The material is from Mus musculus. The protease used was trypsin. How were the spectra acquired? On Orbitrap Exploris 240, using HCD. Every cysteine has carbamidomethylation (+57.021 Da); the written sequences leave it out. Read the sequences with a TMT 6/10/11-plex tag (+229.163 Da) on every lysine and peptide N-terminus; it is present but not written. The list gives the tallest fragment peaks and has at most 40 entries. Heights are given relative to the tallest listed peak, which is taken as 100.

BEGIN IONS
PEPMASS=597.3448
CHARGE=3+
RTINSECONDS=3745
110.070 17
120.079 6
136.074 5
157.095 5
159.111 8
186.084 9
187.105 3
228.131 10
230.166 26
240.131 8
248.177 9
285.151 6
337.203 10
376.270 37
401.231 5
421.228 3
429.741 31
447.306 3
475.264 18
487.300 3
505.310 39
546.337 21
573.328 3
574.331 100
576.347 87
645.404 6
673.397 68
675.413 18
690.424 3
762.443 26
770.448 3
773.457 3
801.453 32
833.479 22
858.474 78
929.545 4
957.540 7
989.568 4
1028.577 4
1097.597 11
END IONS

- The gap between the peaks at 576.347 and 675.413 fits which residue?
  A gap of 99.066 fits valine (V), residue mass 99.068.

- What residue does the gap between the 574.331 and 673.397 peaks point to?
  The distance between the peaks is 99.066, which fits the residue mass of valine (V), 99.068.

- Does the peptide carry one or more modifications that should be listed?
  None.

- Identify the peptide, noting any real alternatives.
  TSGVVQGVASVAEK, 99%

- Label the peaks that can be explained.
  574.331 [b4], 576.347 [y3], 858.474 [b7], 673.397 [b5], 505.310 [y2], 376.270 [y1], 801.453 [b6], 762.443 [y5], 230.166 [cleaved tag], 833.479 [y6], 546.337 [a4], 675.413 [y4], 475.264 [b3], 1097.597 [b10-H2O], 228.131 [int. VQ], 186.084 [int. QG], 159.111 [int. SV-CO], 957.540 [b8], 285.151 [int. VQG], 645.404 [a5], 157.095 [int. GV], 929.545 [a8], 989.568 [y8], 1028.577 [b9], 487.300 [y2-H2O], 187.105 [int. SV], 773.457 [a6]

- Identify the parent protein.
  Beta-synuclein (Sncb, Q91ZZ3), residues 44 to 57.